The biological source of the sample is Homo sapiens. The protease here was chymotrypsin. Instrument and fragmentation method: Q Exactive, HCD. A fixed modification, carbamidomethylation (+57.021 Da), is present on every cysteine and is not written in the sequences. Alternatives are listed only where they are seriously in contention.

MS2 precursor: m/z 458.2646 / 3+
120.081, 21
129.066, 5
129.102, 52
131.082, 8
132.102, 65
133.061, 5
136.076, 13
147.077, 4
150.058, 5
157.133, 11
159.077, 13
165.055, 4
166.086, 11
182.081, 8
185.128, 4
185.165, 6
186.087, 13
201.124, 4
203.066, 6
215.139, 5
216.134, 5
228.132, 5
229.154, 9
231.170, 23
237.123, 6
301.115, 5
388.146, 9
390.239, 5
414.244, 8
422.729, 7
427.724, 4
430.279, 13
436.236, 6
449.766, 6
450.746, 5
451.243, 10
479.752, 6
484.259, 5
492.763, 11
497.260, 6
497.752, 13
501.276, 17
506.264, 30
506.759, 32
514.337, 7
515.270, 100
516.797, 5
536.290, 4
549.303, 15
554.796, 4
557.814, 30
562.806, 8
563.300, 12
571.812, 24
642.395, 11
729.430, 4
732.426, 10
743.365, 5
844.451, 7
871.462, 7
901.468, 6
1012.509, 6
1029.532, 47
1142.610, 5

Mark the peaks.
132.102 y1, 231.170 y2, 159.077 b2, 514.337 b5, 642.395 b6, 729.430 b7, 844.451 b8, 422.729 b8++, 901.468 b9, 451.243 b9++, 1029.532 b10, 515.270 b10++, 1142.610 b11, 571.812 b11++, 1012.509 b10-NH3, 506.264 b10-H2O++, 506.759 b10-NH3++, 562.806 b11-H2O++, 563.300 b11-NH3++, 131.082 a2, 186.087 internal GQ, 203.066 internal SD, 216.134 internal SK, 301.115 internal DGQ, 388.146 internal QSDG

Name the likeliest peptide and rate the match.
ASKKVQSDGQIVL
Confidence in the match: very high, 99%

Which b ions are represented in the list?
b2, b5, b6, b7, b8, b9, b10 and b11.

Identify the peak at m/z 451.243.
The peak at m/z 451.243 is assigned to b9++, which represents the first 9 residues (ASKKVQSDG), charge 2+.